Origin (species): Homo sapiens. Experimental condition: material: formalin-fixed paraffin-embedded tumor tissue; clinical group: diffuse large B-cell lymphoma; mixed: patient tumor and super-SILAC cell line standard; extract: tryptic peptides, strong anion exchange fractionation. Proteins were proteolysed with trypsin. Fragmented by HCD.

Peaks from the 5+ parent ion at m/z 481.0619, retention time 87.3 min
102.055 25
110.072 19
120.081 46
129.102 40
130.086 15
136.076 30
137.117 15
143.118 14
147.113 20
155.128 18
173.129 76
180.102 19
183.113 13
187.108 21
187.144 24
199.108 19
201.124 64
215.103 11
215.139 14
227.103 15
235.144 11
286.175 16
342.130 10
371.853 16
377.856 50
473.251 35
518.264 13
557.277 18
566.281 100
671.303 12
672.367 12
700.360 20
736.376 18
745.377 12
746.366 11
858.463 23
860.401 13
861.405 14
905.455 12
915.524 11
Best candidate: TLVSVTKEGLELPEDEEEKKK
Chance of being right: 0.90
Modified residues: none
Elemental formula: C104H177N25O39
Precursor error: +4.0 ppm
Intensity explained: 38%
Backbone bonds with an ion: 5 of 20
Precursor neutral mass: 2400.273 Da
Order not fixed by the main ion series: T1-L2, V3-G9, L10-L12, P13-E14, D15-K20
Fragment annotation: y1 +K (147.113) | y7 (905.455) | y9²⁺ +PE (566.281) | y9³⁺ (377.856) | b2 +TL (215.139) | b9 (915.524) | y1-H2O (129.102) | y1-NH3 (130.086) | y9-H2O²⁺ (557.277) | a2 (187.144) | VSV internal (286.175) | PED internal (342.130) | Imm-E (102.055)